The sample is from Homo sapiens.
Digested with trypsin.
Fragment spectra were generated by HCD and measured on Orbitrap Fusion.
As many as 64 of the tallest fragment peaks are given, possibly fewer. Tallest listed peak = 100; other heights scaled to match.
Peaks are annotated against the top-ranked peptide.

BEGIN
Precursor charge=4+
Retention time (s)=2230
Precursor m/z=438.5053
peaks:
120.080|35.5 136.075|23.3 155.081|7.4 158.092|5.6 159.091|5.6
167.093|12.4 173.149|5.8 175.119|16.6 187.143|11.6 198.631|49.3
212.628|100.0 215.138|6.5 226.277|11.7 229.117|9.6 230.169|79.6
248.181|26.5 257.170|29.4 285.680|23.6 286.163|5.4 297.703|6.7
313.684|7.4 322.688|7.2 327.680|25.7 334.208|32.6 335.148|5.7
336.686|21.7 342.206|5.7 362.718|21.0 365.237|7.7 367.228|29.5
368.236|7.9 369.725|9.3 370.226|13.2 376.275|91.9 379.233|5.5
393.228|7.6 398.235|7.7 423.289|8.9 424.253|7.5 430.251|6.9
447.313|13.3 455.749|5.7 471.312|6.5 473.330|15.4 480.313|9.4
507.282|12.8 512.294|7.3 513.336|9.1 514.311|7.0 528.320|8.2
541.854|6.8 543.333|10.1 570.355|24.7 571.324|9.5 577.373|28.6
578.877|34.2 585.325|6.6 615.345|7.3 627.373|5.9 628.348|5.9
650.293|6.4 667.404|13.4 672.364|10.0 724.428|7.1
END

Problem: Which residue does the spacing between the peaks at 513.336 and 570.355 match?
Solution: Gap: 57.019 | Match: glycine (G) | Residue mass: 57.021

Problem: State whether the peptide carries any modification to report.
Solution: Yes. To report: a TMT 6/10/11-plex tag on the N-terminus, carbamidomethylation on H1 and a TMT 6/10/11-plex tag on K11.

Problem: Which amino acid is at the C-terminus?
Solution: Lysine (K).

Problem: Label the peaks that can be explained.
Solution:
  376.28 y1
  513.34 y2
  257.17 y2++
  570.36 y3
  285.68 y3++
  667.40 y4
  334.21 y4++
  369.73 y5++
  424.25 b1
  212.63 b1++
  286.16 b2++
  672.36 b3
  336.69 b3++
  393.23 b4++
  507.28 b6++
  327.68 b3-H2O++
  155.08 PG internal
  187.14 TI-CO internal
  215.14 TI internal
  229.12 LD internal
  120.08 immonium F
  230.17 whole tag

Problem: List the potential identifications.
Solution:
* (tmt)-H(cam)FTILDAPGHK(tmt): good, 85%